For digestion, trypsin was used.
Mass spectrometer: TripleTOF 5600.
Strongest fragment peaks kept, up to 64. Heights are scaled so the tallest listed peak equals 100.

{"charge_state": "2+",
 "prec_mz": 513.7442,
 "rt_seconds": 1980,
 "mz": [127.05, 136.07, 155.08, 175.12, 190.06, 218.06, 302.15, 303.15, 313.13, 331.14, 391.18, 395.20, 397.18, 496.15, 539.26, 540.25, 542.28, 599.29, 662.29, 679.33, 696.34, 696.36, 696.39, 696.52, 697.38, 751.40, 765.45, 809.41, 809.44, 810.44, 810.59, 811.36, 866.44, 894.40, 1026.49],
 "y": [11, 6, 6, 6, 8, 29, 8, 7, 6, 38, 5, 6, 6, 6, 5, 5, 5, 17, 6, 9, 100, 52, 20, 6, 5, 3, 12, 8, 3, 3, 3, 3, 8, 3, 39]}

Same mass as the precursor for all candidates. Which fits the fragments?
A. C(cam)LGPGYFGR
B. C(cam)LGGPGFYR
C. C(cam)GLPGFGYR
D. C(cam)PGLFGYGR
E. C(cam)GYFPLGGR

C

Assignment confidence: 0.99
Fragment matches: y1 175.12; y3 395.20; y4 542.28; y5 599.29; y6 696.34; y7 809.44; y8 866.44; b2 218.06; b3 331.14; y6-17 679.33; b3-18 313.13; a2 190.06; a3 303.15; internal PG 155.08; internal PGF 302.15